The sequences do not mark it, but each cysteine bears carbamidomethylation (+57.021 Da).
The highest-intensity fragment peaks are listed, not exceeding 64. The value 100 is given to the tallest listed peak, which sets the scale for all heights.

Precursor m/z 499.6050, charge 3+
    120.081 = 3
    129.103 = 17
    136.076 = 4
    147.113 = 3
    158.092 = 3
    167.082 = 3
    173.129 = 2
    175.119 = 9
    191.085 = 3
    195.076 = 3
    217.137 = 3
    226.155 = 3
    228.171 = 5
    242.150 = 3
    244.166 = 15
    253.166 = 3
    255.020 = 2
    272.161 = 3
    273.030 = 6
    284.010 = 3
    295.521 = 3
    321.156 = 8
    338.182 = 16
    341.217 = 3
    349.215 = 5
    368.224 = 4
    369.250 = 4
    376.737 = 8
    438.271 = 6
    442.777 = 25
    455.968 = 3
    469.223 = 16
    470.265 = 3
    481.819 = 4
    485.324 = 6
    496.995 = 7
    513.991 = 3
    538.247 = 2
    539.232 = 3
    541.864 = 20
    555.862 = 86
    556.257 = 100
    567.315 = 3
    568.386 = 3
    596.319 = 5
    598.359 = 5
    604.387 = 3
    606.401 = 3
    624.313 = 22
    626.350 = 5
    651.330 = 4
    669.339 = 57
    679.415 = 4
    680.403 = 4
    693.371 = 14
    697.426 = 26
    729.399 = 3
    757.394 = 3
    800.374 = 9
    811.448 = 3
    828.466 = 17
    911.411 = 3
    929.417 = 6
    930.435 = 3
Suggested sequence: VKVLQEMLSMYR [0.98]
Formula: C66H113N17O18S2; Monoisotopic mass: 1495.7891 Da; Mass error: +2.7 ppm; Protein match: ADP-ribosylation factor-binding protein GGA2 (GGA2, Q9UJY4); Organism: Homo sapiens; Measured neutral mass: 1495.793 Da; Order not shown by the fragments: V1-K2, V3-Q5
Fragment matches: 556.257 (y4+), 669.339 (y5+), 697.426 (b6+), 828.466 (b7+), 469.223 (y3+), 338.182 (y2+), 800.374 (y6+), 175.119 (y1+), 321.156 (y2-NH3+), 929.417 (y7+), 228.171 (b2+), 349.215 (b6++), 136.076 (Y immonium), 651.330 (y5-H2O+), 680.403 (b6-NH3+), 679.415 (b6-H2O+), 341.217 (int. VLQ), 568.386 (b5+), 911.411 (y7-H2O+), 242.150 (int. LQ), 158.092 (y1-NH3+), 539.232 (y4-NH3+), 538.247 (y4-H2O+)

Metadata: The biological source of the sample is Homo sapiens. Acquired with HCD fragmentation.